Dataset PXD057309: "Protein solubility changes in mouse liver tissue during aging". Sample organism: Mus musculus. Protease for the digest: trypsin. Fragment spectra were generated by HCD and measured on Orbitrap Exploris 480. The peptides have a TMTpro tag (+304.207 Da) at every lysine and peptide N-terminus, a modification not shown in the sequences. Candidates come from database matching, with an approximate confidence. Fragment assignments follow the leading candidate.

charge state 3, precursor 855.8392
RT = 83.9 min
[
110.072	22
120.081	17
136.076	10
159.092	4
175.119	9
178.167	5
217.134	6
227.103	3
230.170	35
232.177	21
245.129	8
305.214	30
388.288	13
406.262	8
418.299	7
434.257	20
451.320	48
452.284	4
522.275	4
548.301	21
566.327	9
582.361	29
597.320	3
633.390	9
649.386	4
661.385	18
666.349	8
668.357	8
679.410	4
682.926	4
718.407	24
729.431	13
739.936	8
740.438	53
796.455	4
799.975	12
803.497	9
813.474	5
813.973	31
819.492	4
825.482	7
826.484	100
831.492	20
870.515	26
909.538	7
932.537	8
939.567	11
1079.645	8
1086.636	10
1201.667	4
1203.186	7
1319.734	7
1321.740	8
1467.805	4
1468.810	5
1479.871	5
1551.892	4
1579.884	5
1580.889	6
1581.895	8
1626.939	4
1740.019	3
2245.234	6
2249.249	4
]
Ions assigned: 120.081 [imm(F)], 217.134 [internal-PF-CO], 245.129 [internal-PF], 305.214 [tag ion], 406.262 [a1], 434.257 [b1], 451.320 [y1], 548.301 [b2], 582.361 [y2], 633.390 [a3], 649.386 [internal-TKD], 661.385 [b3], 682.926 [b7²⁺], 718.407 [b4], 729.431 [y3], 740.438 [b8²⁺], 796.455 [internal-TKDF], 803.497 [a5], 813.474 [b5-H2O], 813.973 [b9²⁺], 826.484 [y4], 831.492 [b5], 870.515 [b10²⁺], 932.537 [b6], 939.567 [y5], 1086.636 [y6], 1201.667 [y7], 1479.871 [b8], 1626.939 [b9], 1740.019 [b10]
Interpretation: ENLGITKDFLPFMK
Assignment confidence: 0.99
PTMs: only the fixed ones; Chemical formula: C101[13C]21H196N20[15N]6O30S; Precursor mass error: +3.9 ppm; Share of listed intensity explained: 66%; Bonds covered: 13 of 13; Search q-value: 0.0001; Protein match: Solute carrier organic anion transporter family member 1A1 (Slco1a1, Q9QXZ6); Precursor neutral mass: 2564.496 Da; Order not shown by the fragments: none